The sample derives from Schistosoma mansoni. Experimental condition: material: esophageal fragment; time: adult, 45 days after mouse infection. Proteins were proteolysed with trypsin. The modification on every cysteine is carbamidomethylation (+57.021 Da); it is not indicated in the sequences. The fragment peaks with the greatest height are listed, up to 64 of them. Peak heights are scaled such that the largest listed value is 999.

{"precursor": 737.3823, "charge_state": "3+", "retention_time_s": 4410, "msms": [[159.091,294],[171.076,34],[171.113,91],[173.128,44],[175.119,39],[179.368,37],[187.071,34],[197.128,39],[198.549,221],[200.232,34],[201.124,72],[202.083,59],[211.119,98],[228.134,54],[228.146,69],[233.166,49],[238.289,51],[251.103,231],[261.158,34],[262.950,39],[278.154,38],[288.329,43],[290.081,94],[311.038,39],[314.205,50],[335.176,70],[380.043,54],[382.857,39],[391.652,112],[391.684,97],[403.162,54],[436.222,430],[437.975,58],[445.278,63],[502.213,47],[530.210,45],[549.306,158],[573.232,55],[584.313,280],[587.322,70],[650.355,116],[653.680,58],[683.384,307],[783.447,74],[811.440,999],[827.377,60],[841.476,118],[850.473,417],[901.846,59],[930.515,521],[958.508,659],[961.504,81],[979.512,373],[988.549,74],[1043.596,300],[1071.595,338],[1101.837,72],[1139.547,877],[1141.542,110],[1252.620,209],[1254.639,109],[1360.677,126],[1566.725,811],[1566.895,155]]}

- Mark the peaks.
  * 278.154 = y2
* 335.176 = y3
* 436.222 = y4
* 549.306 = y5
* 650.355 = y6
* 850.473 = y8
* 979.512 = y9
* 1139.547 = y10
* 1252.620 = y11
* 228.146 = b2
* 584.313 = b6
* 683.384 = b7
* 811.440 = b8
* 958.508 = b9
* 1071.595 = b10
* 1360.677 = b12
* 961.504 = y9-18
* 211.119 = b2-17
* 783.447 = a8
* 930.515 = a9
* 1043.596 = a10
* 173.128 = int. TV-28
* 201.124 = int. TV
* 228.134 = int. VQ
* 233.166 = int. FL-28
* 261.158 = int. FL
* 290.081 = int. CE
* 403.162 = int. LCE

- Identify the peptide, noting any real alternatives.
  ARPGTTVQFLCELSTITGMK
Match confidence: 0.99

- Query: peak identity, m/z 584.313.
  Peak at m/z 584.313, assigned b6: the first 6 residues (ARPGTT), charge 1+.

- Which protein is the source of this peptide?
  Basement membrane-specific heparan sulfate proteoglycan core protein (A0A5K4F322), residues 628 to 647 (other genes whose proteins hold it: 1).

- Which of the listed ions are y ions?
  y2, y3, y4, y5, y6, y8, y9, y10 and y11.

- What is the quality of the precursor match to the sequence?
  The calculated m/z equals 737.3818; accordingly, the error equals +0.7 ppm.